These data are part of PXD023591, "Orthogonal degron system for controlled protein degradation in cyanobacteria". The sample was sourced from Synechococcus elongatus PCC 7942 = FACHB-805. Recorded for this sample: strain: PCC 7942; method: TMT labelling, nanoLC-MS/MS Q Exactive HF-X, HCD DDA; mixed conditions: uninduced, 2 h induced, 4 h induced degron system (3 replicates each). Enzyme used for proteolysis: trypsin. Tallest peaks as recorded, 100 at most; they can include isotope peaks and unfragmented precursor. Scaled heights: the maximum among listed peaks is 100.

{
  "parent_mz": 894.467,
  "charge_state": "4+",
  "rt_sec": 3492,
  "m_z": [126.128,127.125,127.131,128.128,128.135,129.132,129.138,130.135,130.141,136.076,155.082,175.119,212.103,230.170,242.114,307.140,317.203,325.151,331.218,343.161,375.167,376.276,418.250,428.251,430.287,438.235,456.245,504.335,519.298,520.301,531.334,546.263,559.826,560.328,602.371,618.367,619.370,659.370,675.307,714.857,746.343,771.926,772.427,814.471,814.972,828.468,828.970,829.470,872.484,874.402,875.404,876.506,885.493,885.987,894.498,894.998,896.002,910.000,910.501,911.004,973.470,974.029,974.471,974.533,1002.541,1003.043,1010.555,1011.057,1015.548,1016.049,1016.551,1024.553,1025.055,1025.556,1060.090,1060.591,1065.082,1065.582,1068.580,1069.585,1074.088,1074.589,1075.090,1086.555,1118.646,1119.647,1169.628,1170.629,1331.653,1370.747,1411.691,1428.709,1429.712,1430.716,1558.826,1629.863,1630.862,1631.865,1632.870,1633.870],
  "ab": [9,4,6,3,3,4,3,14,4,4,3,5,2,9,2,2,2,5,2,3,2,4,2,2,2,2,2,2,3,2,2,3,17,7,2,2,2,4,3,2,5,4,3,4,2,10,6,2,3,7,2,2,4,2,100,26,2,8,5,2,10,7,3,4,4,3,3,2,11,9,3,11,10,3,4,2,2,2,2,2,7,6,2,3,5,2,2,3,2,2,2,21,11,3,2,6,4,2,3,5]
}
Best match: [TMT6plex]-TVTASGGSSLARPQLYQTVPGSTIVQAEQQDR - 99%
Elemental formula: C149[13C]4H253N44[15N]O53
Explained intensity: 52%
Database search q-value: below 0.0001
From protein: Phycobiliprotein ApcE (apcE, P28035)
Location: 2-33
Peak assignments:
ion	m/z
reporter	126.128
reporter	127.125
reporter	127.131
reporter	128.128
reporter	128.135
reporter	129.132
reporter	129.138
reporter	130.135
reporter	130.141
imm(Y)	136.076
PG internal	155.082
y1+	175.119
tag ion	230.170
PGS internal	242.114
b1+	331.218
PGST internal	343.161
b2+	430.287
PGSTI internal	456.245
b3+	531.334
y4+	546.263
b4+	602.371
b12++	659.370
y5+	675.307
y13++	714.857
y6+	746.343
b14++	771.926
b14++ iso1	772.427
b15++	828.468
b15++ iso1	828.970
b15++ iso2	829.470
y7+	874.402
y7+ iso1	875.404
b16++	910.000
b16++ iso1	910.501
b16++ iso2	911.004
y8+	973.470
b17++	974.029
y8+ iso1	974.471
b17++ iso1	974.533
b18-H2O++	1015.548
b18-H2O++ iso1	1016.049
b18-H2O++ iso2	1016.551
b18++	1024.553
b18++ iso1	1025.055
b18++ iso2	1025.556
b19-H2O++	1065.082
b19-H2O++ iso1	1065.582
b19++	1074.088
b19++ iso1	1074.589
b19++ iso2	1075.090
y9+	1086.555
y12+	1331.653
y13-NH3+	1411.691
y13+	1428.709
y13+ iso1	1429.712
y13+ iso2	1430.716